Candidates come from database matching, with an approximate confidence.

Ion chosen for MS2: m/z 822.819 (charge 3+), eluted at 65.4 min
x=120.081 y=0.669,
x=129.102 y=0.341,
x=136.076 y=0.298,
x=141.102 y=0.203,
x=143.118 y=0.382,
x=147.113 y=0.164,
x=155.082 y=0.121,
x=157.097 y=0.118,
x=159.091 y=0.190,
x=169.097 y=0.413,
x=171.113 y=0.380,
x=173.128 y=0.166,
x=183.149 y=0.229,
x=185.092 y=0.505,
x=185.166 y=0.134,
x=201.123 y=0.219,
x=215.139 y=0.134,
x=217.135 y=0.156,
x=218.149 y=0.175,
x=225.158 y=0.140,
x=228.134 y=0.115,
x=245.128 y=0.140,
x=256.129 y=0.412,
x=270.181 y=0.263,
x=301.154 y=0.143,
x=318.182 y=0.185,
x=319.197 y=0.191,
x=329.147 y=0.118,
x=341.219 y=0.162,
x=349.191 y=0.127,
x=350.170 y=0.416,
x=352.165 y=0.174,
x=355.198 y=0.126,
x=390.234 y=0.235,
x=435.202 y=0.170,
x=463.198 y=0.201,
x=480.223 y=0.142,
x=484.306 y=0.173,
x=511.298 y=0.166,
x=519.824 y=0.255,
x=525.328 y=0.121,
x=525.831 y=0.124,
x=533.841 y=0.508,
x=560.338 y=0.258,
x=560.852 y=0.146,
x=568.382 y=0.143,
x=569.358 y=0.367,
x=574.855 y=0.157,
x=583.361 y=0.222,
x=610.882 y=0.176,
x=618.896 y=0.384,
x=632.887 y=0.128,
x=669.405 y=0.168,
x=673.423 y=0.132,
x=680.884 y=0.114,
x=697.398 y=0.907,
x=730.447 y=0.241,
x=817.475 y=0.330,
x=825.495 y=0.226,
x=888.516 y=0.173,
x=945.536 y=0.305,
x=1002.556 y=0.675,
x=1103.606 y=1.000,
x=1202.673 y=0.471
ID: [Acetyl]-AAAVRSVKGLVAVVTGGASGLGLATAK
Confidence: secure, 99%
Alternatives: none
Modifications: acetylation on the N-terminus; Formula: C108H192N32O33; Calculated mass: 2465.4330 Da; Share of listed intensity explained: 56%; Species: Mus musculus; Measured neutral mass: 2465.435 Da; Order not fixed by the main ion series: A1-A2, S6-V7, G9-A12, G22-L23
Annotated peaks:
x=120.081 y=0.669 unassigned,
x=129.102 y=0.341 y1-H2O,
x=136.076 y=0.298 unassigned,
x=141.102 y=0.203 unassigned,
x=143.118 y=0.382 internal-AV-CO,
x=147.113 y=0.164 y1,
x=155.082 y=0.121 unassigned,
x=157.097 y=0.118 a2,
x=159.091 y=0.190 unassigned,
x=169.097 y=0.413 unassigned,
x=171.113 y=0.380 internal-AV,
x=173.128 y=0.166 unassigned,
x=183.149 y=0.229 unassigned,
x=185.092 y=0.505 b2,
x=185.166 y=0.134 unassigned,
x=201.123 y=0.219 y2-NH3,
x=215.139 y=0.134 unassigned,
x=217.135 y=0.156 unassigned,
x=218.149 y=0.175 y2,
x=225.158 y=0.140 unassigned,
x=228.134 y=0.115 a3,
x=245.128 y=0.140 unassigned,
x=256.129 y=0.412 b3,
x=270.181 y=0.263 internal-GLV,
x=301.154 y=0.143 unassigned,
x=318.182 y=0.185 unassigned,
x=319.197 y=0.191 y3,
x=329.147 y=0.118 unassigned,
x=341.219 y=0.162 internal-GLVA,
x=349.191 y=0.127 unassigned,
x=350.170 y=0.416 unassigned,
x=352.165 y=0.174 unassigned,
x=355.198 y=0.126 b4,
x=390.234 y=0.235 y4,
x=435.202 y=0.170 unassigned,
x=463.198 y=0.201 unassigned,
x=480.223 y=0.142 unassigned,
x=484.306 y=0.173 unassigned,
x=511.298 y=0.166 b5,
x=519.824 y=0.255 unassigned,
x=525.328 y=0.121 unassigned,
x=525.831 y=0.124 unassigned,
x=533.841 y=0.508 unassigned,
x=560.338 y=0.258 y6,
x=560.852 y=0.146 unassigned,
x=568.382 y=0.143 unassigned,
x=569.358 y=0.367 unassigned,
x=574.855 y=0.157 unassigned,
x=583.361 y=0.222 b12²⁺,
x=610.882 y=0.176 unassigned,
x=618.896 y=0.384 unassigned,
x=632.887 y=0.128 b13²⁺,
x=669.405 y=0.168 a7,
x=673.423 y=0.132 y7,
x=680.884 y=0.114 unassigned,
x=697.398 y=0.907 b7,
x=730.447 y=0.241 y8,
x=817.475 y=0.330 y9,
x=825.495 y=0.226 b8,
x=888.516 y=0.173 y10,
x=945.536 y=0.305 y11,
x=1002.556 y=0.675 y12,
x=1103.606 y=1.000 y13,
x=1202.673 y=0.471 y14

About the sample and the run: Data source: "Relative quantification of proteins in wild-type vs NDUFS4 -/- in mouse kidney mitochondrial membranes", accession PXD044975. The sample was prepared from Mus musculus. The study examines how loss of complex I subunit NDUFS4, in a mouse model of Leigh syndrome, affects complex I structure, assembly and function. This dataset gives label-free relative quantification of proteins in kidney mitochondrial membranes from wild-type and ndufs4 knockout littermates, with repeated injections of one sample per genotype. Kidney mitochondrial membranes (20 µg) digested with trypsin in 0.5% deoxycholate for 48 h; deoxycholate removed by ethyl acetate extraction; nano C18 reverse-phase LC, 84 min gradient; Q Exactive Plus, HCD top-10 DDA, label-free. The sample: material: kidney mitochondrial membranes; genotype: wild type; health: healthy; time: age 4-5 weeks. Proteins were proteolysed with trypsin. Peptides were fragmented with HCD.